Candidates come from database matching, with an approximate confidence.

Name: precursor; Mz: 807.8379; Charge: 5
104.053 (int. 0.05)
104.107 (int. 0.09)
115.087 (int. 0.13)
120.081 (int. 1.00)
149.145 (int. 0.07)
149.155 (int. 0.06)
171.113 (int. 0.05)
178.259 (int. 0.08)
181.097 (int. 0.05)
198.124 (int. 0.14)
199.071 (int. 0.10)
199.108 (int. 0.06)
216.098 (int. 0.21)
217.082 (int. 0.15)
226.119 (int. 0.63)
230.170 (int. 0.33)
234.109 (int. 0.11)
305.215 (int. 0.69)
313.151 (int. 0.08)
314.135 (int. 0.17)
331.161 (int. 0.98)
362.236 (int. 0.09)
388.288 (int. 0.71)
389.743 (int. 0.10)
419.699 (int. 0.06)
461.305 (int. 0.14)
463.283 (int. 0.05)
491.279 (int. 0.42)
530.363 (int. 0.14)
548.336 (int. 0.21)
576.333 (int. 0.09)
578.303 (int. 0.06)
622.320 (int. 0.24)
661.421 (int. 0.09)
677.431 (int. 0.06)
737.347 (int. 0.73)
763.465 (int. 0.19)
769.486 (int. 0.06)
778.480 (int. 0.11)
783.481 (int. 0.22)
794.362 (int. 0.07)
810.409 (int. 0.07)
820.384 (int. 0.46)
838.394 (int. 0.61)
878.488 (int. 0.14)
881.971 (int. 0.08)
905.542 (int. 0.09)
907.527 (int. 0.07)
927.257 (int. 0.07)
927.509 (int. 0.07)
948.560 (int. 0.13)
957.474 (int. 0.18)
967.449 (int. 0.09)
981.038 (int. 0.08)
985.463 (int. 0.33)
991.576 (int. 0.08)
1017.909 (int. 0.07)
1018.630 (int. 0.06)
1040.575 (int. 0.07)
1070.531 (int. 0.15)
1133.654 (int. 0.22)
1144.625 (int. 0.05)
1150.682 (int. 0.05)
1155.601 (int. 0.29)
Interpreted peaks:
234.109: y2 +QS
331.161: y3 +P
763.465: y4 +K[TMTpro]
878.488: y5 +D
991.576: y6 +I
948.560: y11++
362.236: b1 +[TMTpro]-G
491.279: b2 +E
622.320: b3 +M
737.347: b4 +D
838.394: b5 +T
985.463: b6 +F
881.971: b10++
1070.531: b13++ +FDD
216.098: y2-H2O
217.082: y2-NH3
313.151: y3-H2O
314.135: y3-NH3
820.384: b5-H2O
967.449: b6-H2O
463.283: a2
957.474: a6
171.113: int. PT-CO
181.097: int. PT-H2O
198.124: int. PQ-CO
199.108: int. PT
226.119: int. PQ
530.363: int. PK[TMTpro]
548.336: int. DK[TMTpro]
661.421: int. IDK[TMTpro]
677.431: int. PK[TMTpro]F
778.480: int. PTFK[TMTpro]
905.542: int. PK[TMTpro]FEV
1018.630: int. PK[TMTpro]FEVI
1040.575: int. PTFK[TMTpro]FD
104.053: immonium M
120.081: immonium F
305.215: tag ion
Proposed peptide: [TMTpro]-GEMDTFPTFK[TMTpro]FDDPK[TMTpro]FEVIDK[TMTpro]PQS
Match confidence: high
Formula: C161[13C]28H288N32[15N]8O53S
Calculated monoisotopic mass: 4034.1493 Da
Matched intensity: 73%
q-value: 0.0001
Organism: Mus musculus
Measured neutral mass: 4034.153 Da

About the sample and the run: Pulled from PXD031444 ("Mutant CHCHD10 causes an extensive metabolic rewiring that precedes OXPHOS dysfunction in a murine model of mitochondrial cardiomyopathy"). The sample was taken from Mus musculus. Sample conditions: material: heart. Digestion protease: trypsin. MS/MS on Orbitrap Fusion Lumos, fragmentation by HCD.